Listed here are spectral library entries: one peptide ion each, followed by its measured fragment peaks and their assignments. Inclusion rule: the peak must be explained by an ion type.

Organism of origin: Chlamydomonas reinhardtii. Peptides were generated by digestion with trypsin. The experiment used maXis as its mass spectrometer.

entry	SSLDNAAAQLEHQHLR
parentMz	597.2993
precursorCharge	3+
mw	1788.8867
# Product m/z;rel. int.;label
1131.6016;11.4;y9
1114.5663;11.4;y9-17
932.5058;32.2;y7
819.4206;52.8;y6
808.4111;26.9;y14(2+)
752.3754;100.0;y13(2+)+i
751.8750;56.5;y13(2+)
694.3642;36.3;y12(2+)
690.3840;48.8;y5
637.3395;25.6;y11(2+)
601.8257;31.7;y10(2+)
566.3040;23.6;y9(2+)
553.3221;47.2;y4
521.7844;14.2;y8-18(2+)
500.2048;15.5;b5-17
425.2609;45.2;y3
403.1828;11.7;b4
385.1711;14.5;b4-18
375.1852;19.2;a4
345.6945;16.7;y5(2+)
316.1525;12.7;int SLD
301.1169;22.3;int DNA
270.1442;12.2;b3-18
175.1175;29.5;y1
175.0719;36.7;b2
147.0765;33.4;a2
Probability correct: 99%